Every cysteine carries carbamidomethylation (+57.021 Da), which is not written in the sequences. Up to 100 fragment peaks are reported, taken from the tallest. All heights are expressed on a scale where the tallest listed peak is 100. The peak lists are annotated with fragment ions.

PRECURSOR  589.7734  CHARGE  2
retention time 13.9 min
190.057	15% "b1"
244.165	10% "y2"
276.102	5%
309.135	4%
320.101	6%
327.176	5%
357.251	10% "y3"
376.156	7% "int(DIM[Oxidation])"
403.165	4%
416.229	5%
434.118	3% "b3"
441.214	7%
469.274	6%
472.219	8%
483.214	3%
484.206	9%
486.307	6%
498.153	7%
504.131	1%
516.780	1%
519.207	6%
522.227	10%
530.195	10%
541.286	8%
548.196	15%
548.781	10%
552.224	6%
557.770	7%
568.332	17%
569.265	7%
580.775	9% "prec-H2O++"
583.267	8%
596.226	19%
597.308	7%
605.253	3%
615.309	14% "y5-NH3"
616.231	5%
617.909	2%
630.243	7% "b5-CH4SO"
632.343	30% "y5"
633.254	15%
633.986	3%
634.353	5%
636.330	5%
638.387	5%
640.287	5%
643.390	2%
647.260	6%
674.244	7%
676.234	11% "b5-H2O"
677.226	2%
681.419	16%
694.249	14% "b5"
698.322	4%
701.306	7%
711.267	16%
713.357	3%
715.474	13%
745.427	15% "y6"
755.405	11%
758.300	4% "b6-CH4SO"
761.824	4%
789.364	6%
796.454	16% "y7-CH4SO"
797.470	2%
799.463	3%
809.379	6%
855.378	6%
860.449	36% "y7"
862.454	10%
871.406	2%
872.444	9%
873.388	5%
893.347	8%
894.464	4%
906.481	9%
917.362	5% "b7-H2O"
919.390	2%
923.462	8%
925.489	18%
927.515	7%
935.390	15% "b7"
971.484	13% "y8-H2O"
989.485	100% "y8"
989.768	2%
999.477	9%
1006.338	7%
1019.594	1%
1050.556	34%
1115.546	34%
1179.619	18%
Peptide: [Acetyl]-M[Oxidation]EDIM[Oxidation]QLPK (0.99)
Modified residues: acetylation on the N-terminus, oxidation on M1 and oxidation on M5; Elemental formula: C49H83N11O18S2; Calculated mass: 1177.5359 Da; Mass error: -3.1 ppm; Matched intensity: 38%; Bond coverage: 7 of 8; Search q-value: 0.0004

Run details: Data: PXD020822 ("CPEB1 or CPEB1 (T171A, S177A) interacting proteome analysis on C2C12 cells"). The sample originates from Mus musculus. The proteins had been digested by trypsin. The experiment used timsTOF Pro as its mass spectrometer.